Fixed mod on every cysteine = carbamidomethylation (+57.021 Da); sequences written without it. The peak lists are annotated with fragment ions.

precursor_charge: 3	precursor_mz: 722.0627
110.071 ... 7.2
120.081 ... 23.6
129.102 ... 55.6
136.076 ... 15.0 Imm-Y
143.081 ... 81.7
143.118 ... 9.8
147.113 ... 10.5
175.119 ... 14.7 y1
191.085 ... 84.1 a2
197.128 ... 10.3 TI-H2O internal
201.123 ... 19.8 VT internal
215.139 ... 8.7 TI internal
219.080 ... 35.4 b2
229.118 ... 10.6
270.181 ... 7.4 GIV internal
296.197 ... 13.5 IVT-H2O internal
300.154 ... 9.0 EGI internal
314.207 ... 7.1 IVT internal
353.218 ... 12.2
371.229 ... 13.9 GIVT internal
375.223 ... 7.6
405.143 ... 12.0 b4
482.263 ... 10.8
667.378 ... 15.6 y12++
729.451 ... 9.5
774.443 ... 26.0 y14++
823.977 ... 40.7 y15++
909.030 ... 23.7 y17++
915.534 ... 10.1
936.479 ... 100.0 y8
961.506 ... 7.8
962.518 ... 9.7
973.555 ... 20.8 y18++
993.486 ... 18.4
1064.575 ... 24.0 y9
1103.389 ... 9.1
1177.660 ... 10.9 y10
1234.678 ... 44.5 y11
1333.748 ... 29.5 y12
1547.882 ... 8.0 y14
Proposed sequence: SMEGIVTIVGLKPETTYAVR
Match probability: 99%
Theoretical neutral mass: 2163.1609 Da
Backbone bonds with an ion: 11 of 19
Measured neutral mass: 2163.166 Da
Peptide ends: one end was not made by the enzyme

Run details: Source species: Bos taurus. Sample details: material: rod outer segment membranes. The proteins underwent trypsin digestion. The fragmentation method was HCD, and the measurements were made on Orbitrap Exploris 480.